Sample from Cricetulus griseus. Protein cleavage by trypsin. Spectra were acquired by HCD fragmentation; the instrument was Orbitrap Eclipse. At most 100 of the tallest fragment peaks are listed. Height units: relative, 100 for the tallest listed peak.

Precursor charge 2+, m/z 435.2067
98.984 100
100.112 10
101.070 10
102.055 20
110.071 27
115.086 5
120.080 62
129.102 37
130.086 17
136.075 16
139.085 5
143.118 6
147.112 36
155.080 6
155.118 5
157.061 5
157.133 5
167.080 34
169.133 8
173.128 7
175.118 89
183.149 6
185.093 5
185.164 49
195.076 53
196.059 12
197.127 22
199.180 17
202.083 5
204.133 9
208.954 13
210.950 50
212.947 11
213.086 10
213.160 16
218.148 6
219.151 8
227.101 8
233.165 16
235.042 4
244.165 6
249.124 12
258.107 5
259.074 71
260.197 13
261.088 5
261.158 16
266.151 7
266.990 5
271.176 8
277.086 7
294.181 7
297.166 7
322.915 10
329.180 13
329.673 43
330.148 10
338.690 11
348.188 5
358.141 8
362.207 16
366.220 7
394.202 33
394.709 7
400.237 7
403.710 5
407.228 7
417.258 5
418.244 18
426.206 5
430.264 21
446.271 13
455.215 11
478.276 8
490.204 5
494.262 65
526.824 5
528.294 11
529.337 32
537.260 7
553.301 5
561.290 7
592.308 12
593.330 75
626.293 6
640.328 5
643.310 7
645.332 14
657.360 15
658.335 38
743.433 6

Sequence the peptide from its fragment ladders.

For the precursor at m/z 435.2067 in charge state 2+, the neutral mass is 868.399 Da.

y ladder (C-terminus first), start = water + proton (19.018):
y1 147.112: +128.094 = K
y2 260.197: +113.085 = L/I
y3 407.228: +147.031 = M(+15.99)
y4 494.262: +87.034 = S
y5 593.330: +99.068 = V
Taking the last y ion from MH+ leaves 276.08 = a gap that may be E + M(+15.99) (this step gives no order)

That gives [276.08 Da]VSM(+15.99)LK; these steps do not settle the rest. Each L may be isoleucine.

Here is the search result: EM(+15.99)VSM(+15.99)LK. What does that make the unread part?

- EM(+15.99): calculated 276.078, observed 276.08
Whole peptide: calculated 868.403 Da, measured 868.399.

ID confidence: 99%
Fragment assignments:
147.11: y(1) +K
260.20: y(2) +L
407.23: y(3) +M(+15.99)
494.26: y(4) +S
593.33: y(5) +V
297.17: y(5)(2+)
277.09: b(2) +EM(+15.99)
129.10: y(1)-H2O
130.09: y(1)-NH3
430.26: y(4)-CH4SO
213.09: b(2)-CH4SO
259.07: b(2)-H2O
358.14: b(3)-H2O
102.06: a(1)
426.21: p-H2O(2+)